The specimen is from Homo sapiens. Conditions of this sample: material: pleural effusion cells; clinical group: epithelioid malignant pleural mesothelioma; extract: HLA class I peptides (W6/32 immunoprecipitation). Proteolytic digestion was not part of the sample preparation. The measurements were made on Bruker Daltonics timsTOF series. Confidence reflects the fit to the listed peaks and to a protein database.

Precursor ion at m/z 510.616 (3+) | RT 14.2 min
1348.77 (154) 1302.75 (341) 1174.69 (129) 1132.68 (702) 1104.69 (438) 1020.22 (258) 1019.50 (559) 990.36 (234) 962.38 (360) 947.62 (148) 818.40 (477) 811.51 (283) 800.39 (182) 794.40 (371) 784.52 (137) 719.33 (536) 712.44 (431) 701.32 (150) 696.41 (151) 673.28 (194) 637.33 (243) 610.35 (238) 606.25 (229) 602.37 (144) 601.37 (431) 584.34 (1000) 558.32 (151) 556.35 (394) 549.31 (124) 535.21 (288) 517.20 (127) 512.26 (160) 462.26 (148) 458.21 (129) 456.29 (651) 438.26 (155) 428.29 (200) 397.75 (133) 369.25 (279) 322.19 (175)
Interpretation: RVLSQKVIAHSEY 0.99
Mods: none
Molecular formula: C68H112N20O20
Calculated monoisotopic mass: 1528.8362 Da
Intensity explained: 59%
Bonds covered: 10 of 12
Protein match: 5-formyltetrahydrofolate cyclo-ligase (MTHFS, P49914)
Location: 34-46
Protein's organism: Homo sapiens
Precursor neutral mass: 1528.826 Da
Order not shown by the fragments: R1-L3
What each peak is: 369.25 b3+, 397.75 b7-NH3++, 456.29 b4+, 517.20 y4-H2O+, 535.21 y4+, 556.35 a5+, 558.32 b10-NH3++, 584.34 b5+, 606.25 y5+, 610.35 b11++, 701.32 y6-H2O+, 712.44 b6+, 719.33 y6+, 800.39 y7-H2O+, 811.51 b7+, 818.40 y7+, 1104.69 a10+, 1132.68 b10+, 1348.77 b12+